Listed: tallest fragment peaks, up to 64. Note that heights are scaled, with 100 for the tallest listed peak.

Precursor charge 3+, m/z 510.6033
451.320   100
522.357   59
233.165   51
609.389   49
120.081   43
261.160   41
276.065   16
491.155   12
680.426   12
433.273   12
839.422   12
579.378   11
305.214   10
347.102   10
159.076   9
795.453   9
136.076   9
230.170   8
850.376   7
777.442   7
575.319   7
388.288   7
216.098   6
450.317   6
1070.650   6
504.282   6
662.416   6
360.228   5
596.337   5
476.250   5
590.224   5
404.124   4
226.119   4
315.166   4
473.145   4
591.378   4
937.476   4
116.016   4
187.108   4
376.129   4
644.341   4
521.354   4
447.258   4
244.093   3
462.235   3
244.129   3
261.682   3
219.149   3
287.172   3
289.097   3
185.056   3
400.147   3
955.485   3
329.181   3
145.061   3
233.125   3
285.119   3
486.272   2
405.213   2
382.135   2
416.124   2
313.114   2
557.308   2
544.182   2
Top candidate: LFVSGAC[+57.0215]DASAK[+304.2071] (confidence 99%)
Mods: carbamidomethylation on C7 and a TMTpro tag on K12
Formula: C60[13C]7H109N15[15N]2O21S
Error: +0.0 ppm
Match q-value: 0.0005
Protein: Guanine nucleotide-binding protein G(I)/G(S)/G(T) subunit beta-1 (Gnb1, P54311)
Position in protein: 198-209
Identified fragments:
451.320 → y1
522.357 → y2
261.682 → y2(2+)
609.389 → y3
680.426 → y4
795.453 → y5
955.485 → y6
261.160 → b2
360.228 → b3
447.258 → b4
504.282 → b5
575.319 → b6
850.376 → b8
591.378 → y3-18
662.416 → y4-18
777.442 → y5-18
937.476 → y6-18
486.272 → b5-18
557.308 → b6-18
233.165 → a2
145.061 → int. SG
159.076 → int. AS
187.108 → int. VS
216.098 → int. SGA
226.119 → int. VSG-18
244.129 → int. VSG
276.065 → int. C[+57.0215]D
289.097 → int. GAC[+57.0215]
315.166 → int. VSGA
347.102 → int. AC[+57.0215]D
376.129 → int. SGAC[+57.0215]
404.124 → int. GAC[+57.0215]D
120.081 → imm. F
305.214 → whole tag

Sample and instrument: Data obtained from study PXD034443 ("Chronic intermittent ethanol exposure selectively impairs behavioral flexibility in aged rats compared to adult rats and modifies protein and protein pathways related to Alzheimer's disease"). Organism: Rattus norvegicus. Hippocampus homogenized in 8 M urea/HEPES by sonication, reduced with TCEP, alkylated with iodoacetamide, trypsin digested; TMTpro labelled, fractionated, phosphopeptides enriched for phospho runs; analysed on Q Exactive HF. Experimental condition: material: hippocampus; time: young adult (8 weeks old at start); tmt mix: ethanol gavage and water gavage rats; fraction: 2. Protease for the digest: trypsin. MS instrument: Q Exactive HF.